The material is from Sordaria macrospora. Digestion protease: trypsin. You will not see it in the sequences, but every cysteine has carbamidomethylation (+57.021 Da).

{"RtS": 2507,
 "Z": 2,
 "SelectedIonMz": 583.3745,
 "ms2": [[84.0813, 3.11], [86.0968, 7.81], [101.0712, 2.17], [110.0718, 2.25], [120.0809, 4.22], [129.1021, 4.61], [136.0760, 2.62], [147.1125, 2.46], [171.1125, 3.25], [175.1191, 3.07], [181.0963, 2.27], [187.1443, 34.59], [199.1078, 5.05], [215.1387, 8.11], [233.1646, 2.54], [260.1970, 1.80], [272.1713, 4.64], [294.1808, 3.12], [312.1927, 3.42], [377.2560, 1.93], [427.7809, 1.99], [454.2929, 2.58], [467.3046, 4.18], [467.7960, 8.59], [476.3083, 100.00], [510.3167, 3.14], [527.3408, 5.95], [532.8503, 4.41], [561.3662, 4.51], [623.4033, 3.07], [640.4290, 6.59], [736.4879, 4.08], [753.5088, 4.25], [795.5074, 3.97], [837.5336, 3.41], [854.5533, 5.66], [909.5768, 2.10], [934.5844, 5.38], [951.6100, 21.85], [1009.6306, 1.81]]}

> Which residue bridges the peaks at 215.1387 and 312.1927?
Difference 97.0540, in line with proline (P) (residue mass 97.0528).

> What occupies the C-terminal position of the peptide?
Arginine, written R.

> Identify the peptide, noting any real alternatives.
TLPTLIVRPR
Probability: 0.99
Other contenders: n/a

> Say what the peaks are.
86.10 -> Imm-L/I, 171.11 -> internal PT-CO, 175.12 -> y1, 181.10 -> internal PT-H2O, 187.14 -> a2, 199.11 -> internal PT, 215.14 -> b2, 272.17 -> y2, 294.18 -> b3-H2O, 312.19 -> b3, 377.26 -> y6++, 427.78 -> y7++, 467.30 -> y8-H2O++, 467.80 -> y8-NH3++, 476.31 -> y8++, 510.32 -> y4-NH3, 527.34 -> y4, 532.85 -> y9++, 623.40 -> y5-NH3, 640.43 -> y5, 736.49 -> y6-NH3, 753.51 -> y6, 837.53 -> y7-NH3, 854.55 -> y7, 934.58 -> y8-NH3, 951.61 -> y8

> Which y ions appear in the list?
y1, y2, y4, y5, y6, y7, y8 and y9.

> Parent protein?
Malate synthase (SMACR_05223, A0A8S8ZTF3), residues 161 to 170.

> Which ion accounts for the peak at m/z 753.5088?
m/z 753.5088 = y6; the last 6 residues (LIVRPR), charge 1+.

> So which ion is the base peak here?
The ion y8++ accounts for m/z 476.3083: the last 8 residues (PTLIVRPR), charge 2+.